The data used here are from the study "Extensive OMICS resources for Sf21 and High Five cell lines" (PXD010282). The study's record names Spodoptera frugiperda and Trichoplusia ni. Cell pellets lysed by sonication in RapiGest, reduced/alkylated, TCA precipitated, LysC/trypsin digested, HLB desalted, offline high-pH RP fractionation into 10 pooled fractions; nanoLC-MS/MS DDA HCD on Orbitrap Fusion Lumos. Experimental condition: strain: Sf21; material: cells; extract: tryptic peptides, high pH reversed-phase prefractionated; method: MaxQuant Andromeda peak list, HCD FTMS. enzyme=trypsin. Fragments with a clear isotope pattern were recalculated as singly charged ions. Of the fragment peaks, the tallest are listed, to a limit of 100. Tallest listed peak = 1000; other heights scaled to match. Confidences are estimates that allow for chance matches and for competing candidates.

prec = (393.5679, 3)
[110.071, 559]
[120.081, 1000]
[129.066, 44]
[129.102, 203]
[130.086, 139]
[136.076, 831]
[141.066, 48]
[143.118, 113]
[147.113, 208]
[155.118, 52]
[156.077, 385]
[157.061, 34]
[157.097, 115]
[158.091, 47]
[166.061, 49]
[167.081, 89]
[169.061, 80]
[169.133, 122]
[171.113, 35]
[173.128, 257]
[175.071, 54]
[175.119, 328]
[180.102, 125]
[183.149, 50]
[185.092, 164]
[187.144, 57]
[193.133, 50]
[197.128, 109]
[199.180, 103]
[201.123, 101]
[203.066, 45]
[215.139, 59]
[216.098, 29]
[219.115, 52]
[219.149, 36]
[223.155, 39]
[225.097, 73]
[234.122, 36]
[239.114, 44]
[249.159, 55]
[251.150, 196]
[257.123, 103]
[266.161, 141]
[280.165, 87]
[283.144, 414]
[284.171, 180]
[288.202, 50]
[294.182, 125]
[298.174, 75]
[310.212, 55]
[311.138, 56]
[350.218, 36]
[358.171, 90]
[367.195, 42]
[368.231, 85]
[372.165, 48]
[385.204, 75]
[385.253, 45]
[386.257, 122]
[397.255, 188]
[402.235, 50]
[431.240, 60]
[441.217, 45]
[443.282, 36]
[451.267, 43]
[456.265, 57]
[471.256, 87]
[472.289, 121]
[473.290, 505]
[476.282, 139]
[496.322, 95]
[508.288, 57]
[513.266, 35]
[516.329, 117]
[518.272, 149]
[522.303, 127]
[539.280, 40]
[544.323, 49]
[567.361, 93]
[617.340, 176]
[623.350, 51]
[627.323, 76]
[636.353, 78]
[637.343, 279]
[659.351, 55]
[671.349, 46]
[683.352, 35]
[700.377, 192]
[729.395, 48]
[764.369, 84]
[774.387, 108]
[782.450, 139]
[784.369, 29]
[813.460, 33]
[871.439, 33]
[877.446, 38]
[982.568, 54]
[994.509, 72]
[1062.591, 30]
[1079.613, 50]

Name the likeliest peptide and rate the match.
VPSLSQAVLHK
Confidence: very high

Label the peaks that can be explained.
110.07: H immonium, 129.10: y1-H2O, 130.09: y1-NH3, 147.11: y1, 169.13: a2, 197.13: b2, 266.16: y2-H2O, 284.17: y2, 397.26: y3, 496.32: y4, 567.36: y5, 982.57: y9, 1062.59: y10-NH3, 1079.61: y10